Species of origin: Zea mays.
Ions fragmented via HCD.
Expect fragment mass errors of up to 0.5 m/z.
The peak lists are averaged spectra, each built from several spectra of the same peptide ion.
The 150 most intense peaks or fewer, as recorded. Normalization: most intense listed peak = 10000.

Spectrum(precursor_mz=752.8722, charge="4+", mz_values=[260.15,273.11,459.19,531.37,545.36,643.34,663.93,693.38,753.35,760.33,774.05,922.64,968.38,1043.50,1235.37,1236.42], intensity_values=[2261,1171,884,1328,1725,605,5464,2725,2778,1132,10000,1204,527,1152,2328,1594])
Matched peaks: y2 260.15, a3 273.11, y12²⁺ 663.93, b7-NH3 760.33, y14²⁺ 774.05, y17²⁺ 922.64, y27-H2O³⁺ 968.38, y9 1043.50
Proposed sequence: SNVVDDM(+15.99)VSSN(+0.98)AILYGPGEHPDHVVVIK (unlikely) / SN(+0.98)VVDDM(+15.99)VSSNAILYGPGEHPDHVVVIK (unlikely)